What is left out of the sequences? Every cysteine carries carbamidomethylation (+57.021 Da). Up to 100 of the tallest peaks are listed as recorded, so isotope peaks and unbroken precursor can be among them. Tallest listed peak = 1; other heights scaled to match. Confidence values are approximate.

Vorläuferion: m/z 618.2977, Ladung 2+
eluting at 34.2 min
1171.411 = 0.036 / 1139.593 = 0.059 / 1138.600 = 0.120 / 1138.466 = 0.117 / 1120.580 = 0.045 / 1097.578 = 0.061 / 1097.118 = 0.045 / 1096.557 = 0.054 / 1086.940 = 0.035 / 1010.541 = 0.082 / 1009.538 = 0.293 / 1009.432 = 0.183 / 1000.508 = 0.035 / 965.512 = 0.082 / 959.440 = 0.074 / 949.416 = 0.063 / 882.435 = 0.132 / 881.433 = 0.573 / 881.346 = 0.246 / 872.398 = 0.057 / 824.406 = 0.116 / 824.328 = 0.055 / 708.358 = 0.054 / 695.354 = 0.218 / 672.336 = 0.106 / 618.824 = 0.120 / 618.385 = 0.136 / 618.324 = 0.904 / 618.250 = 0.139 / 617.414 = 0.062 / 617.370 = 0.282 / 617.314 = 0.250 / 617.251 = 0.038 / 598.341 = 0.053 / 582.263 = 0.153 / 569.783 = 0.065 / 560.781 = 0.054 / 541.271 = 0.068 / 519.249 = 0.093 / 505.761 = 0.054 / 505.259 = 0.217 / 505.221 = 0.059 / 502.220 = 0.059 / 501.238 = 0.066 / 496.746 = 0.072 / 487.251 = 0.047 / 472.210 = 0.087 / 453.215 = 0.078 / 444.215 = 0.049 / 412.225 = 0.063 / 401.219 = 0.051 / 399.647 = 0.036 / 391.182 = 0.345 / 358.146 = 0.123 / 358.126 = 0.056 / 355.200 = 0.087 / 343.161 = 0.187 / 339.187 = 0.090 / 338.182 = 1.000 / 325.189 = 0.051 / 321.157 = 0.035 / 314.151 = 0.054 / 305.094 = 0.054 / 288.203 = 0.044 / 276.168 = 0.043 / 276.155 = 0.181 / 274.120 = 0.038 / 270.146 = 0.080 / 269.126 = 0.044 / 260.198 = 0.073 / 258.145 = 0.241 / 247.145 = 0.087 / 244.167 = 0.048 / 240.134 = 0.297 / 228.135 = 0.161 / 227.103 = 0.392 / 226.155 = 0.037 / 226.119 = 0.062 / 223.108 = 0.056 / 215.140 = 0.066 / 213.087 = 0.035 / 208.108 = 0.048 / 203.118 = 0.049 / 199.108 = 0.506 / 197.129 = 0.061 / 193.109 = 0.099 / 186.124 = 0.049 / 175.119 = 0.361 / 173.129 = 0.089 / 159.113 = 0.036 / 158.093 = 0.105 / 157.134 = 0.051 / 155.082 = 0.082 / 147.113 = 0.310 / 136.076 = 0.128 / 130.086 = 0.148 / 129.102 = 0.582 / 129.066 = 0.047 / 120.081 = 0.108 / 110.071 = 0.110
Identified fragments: 175.119 y1, 338.182 y2, 453.215 y3, 582.263 y4, 695.354 y5, 505.259 y8²⁺, 569.783 y9²⁺, 227.103 b2, 355.200 b3, 412.225 b4, 541.271 b5, 158.093 y1-NH3, 321.157 y2-NH3, 496.746 y8-NH3²⁺, 560.781 y9-H2O²⁺, 199.108 a2, 444.215 int. EKGE, 136.076 immonium Y, 339.187 y2 isotope, 505.761 y8²⁺ isotope
Best candidate: PEKGEIEDYR [99%]
Mods: none; Error: -1.7 ppm; Share of listed intensity explained: 28%; Cleavages seen: 9 of 9; From protein: Polyribonucleotide nucleotidyltransferase 1, mitochondrial (PNPT1, Q8TCS8); Residues: 519-528; Order not shown by the fragments: none

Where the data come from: Species: Homo sapiens. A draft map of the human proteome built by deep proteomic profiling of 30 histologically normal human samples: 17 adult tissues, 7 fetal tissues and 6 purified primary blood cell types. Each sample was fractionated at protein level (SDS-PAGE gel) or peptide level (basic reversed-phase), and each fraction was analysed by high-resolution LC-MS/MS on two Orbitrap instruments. Recorded for this sample: clinical group: histologically normal; time: adult; material: adrenal gland; extract: SDS-PAGE gel protein fractionation; method: gel fractionation, LTQ Orbitrap Elite; fraction: 10. Method used for fragmentation: HCD.